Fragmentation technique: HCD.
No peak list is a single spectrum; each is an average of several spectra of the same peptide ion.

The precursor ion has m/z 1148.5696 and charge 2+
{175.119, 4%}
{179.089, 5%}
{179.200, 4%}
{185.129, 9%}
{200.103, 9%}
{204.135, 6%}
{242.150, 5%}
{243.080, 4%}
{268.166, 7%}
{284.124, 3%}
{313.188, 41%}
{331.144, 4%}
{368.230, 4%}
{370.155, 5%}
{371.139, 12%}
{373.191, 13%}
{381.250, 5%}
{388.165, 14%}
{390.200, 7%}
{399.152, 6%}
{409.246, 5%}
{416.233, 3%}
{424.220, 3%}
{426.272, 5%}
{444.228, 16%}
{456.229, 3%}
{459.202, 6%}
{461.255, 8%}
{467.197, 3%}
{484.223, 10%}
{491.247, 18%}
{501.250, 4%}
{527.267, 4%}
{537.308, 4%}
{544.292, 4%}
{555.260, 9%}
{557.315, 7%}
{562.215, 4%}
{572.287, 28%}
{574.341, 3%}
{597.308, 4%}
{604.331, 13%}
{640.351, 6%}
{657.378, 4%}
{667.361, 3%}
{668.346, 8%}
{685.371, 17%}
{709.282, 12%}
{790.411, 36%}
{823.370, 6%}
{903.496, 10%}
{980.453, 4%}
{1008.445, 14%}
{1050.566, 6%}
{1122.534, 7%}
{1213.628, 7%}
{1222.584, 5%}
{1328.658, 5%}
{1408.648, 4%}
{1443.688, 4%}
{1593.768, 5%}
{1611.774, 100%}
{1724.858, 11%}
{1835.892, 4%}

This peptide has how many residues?
The peptide has 20 residues.

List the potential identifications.
LAQMQIPADDYFIWITGEGK (prob. 99%)

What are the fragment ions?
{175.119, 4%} ?
{179.089, 5%} ?
{179.200, 4%} ?
{185.129, 9%} b2
{200.103, 9%} internal AQ
{204.135, 6%} y2
{242.150, 5%} internal QI
{243.080, 4%} ?
{268.166, 7%} ?
{284.124, 3%} internal PAD
{313.188, 41%} b3
{331.144, 4%} internal AQM
{368.230, 4%} ?
{370.155, 5%} ?
{371.139, 12%} ?
{373.191, 13%} internal MQI
{381.250, 5%} ?
{388.165, 14%} internal QMQ
{390.200, 7%} y4
{399.152, 6%} internal PADD
{409.246, 5%} ?
{416.233, 3%} a4
{424.220, 3%} internal YFI
{426.272, 5%} ?
{444.228, 16%} b4
{456.229, 3%} ?
{459.202, 6%} internal AQMQ
{461.255, 8%} ?
{467.197, 3%} ?
{484.223, 10%} ?
{491.247, 18%} y5
{501.250, 4%} internal QMQI
{527.267, 4%} ?
{537.308, 4%} ?
{544.292, 4%} a5
{555.260, 9%} b5-17
{557.315, 7%} ?
{562.215, 4%} internal PADDY
{572.287, 28%} b5
{574.341, 3%} ?
{597.308, 4%} ?
{604.331, 13%} y6
{640.351, 6%} ?
{657.378, 4%} a6
{667.361, 3%} b6-18
{668.346, 8%} b6-17
{685.371, 17%} b6
{709.282, 12%} internal PADDYF
{790.411, 36%} y7
{823.370, 6%} ?
{903.496, 10%} y8
{980.453, 4%} ?
{1008.445, 14%} ?
{1050.566, 6%} y9
{1122.534, 7%} ?
{1213.628, 7%} y10
{1222.584, 5%} ?
{1328.658, 5%} y11
{1408.648, 4%} ?
{1443.688, 4%} y12
{1593.768, 5%} y14-18
{1611.774, 100%} y14
{1724.858, 11%} y15
{1835.892, 4%} y16-17

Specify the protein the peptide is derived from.
NADPH-dependent ferric-chelate reductase (yqjH, Q46871), residues 207 to 226.

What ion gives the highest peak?
m/z: 1611.774 | Ion: y14 | Description: the last 14 residues (PADDYFIWITGEGK), charge 1+

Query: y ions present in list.
y2, y4, y5, y6, y7, y8, y9, y10, y11, y12, y14 and y15.

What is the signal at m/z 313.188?
The identity of the m/z 313.188 peak is b3: the first 3 residues (LAQ), charge 1+.